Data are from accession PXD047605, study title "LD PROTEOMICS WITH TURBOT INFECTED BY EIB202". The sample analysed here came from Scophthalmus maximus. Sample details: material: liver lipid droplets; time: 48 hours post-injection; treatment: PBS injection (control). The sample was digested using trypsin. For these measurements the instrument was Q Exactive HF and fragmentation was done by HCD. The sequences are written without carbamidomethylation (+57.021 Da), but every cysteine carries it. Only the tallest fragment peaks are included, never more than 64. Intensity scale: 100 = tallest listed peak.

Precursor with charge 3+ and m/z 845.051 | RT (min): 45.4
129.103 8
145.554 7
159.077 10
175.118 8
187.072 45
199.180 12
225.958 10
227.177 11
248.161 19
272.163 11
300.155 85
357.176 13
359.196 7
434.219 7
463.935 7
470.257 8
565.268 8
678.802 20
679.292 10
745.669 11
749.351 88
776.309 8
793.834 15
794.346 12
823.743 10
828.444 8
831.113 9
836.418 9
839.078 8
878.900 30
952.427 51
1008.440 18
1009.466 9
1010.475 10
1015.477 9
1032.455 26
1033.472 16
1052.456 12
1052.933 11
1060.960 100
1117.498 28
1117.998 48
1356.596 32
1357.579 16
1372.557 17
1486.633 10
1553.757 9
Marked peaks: 248.161 y2 +TK, 565.268 y5 +GME, 749.351 y7 +PS, 1008.440 y10 +GSD, 1356.596 y13 +PNH, 678.802 y13(2+), 793.834 y15(2+) +TE, 878.900 y17(2+) +GL, 952.427 y18(2+) +F, 1032.455 y19(2+) +C, 1060.960 y20(2+) +G, 1117.498 y21(2+) +L, 187.072 b2 +GE, 300.155 b3 +I, 470.257 b5 +LG, 129.103 y1-H2O, 359.196 y3-H2O, 1052.456 y20-NH3(2+), 159.077 a2, 272.163 a3, 199.180 int(IL-CO), 227.177 int(IL), 1117.998 y21(2+)+i
First choice: GEILGCFGLTEPNHGSDPSGMETK - 99%
Modifications: only the fixed ones
Molecular formula: C106H165N29O39S2
Intensity explained: 74%
Bonds covered: 12 of 23
Residues the ladder does not order: G1-E2, G8-L9, T10-E11, P12-H14, G15-D17, P18-S19, G20-E22, T23-K24